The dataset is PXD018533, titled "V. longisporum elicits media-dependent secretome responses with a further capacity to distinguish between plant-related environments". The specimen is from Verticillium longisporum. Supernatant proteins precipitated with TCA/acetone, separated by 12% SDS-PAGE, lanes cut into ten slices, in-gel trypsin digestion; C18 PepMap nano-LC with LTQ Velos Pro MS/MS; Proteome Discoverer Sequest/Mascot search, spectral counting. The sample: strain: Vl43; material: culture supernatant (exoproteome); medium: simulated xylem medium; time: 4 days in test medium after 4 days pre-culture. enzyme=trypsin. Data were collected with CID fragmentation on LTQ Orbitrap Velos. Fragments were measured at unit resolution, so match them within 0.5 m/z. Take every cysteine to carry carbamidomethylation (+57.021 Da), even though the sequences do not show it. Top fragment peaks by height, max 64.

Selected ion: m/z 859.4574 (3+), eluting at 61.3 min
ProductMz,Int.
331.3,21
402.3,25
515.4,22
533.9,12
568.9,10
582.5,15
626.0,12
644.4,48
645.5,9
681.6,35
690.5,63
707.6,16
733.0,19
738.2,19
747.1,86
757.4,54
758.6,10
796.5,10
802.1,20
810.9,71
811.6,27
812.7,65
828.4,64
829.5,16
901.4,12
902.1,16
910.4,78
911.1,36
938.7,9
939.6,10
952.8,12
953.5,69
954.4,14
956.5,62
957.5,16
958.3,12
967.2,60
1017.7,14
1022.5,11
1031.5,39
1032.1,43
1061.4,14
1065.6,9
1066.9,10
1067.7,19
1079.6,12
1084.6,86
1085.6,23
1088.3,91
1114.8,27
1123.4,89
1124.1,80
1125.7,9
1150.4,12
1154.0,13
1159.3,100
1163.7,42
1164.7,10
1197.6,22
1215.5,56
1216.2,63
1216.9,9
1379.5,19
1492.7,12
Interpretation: LGVGESSHGEPISEIQQALELAALK, very strong, 99%
Modified residues: none
Monoisotopic mass: 2575.3493 Da
Bond coverage: 18 of 24
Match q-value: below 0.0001
Precursor neutral mass: 2575.350 Da
Order not shown by the fragments: L1-V3, S7-E10, P11-I12
Fragment ions:
y3	331.3
y4	402.3
y5	515.4
b12 2+	582.5
b13 2+	626.0
y6	644.4
y6 isotope	645.5
b14-H2O 2+	681.6
b14 2+	690.5
y13 2+	707.6
b15 2+	747.1
y7	757.4
y7 isotope	758.6
b16-H2O 2+	802.1
b16 2+	810.9
y15 2+	812.7
y8	828.4
y8 isotope	829.5
b18-H2O 2+	901.4
b18 2+	910.4
y9-H2O	938.7
y9-NH3	939.6
b10	953.5
b10 isotope	954.4
y9	956.5
y9 isotope	957.5
b19 2+	967.2
y19 2+	1017.7
b20-H2O 2+ or a11	1022.5
b20 2+	1031.5
y20 2+	1061.4
y10	1084.6
y10 isotope	1085.6
b21 2+	1088.3
b22-H2O 2+	1114.8
b22 2+	1123.4
y21 2+	1125.7
y22 2+	1154.0
b23 2+	1159.3
b12	1163.7
b12 isotope	1164.7
y11	1197.6
b24 2+	1215.5
b14	1379.5
b15	1492.7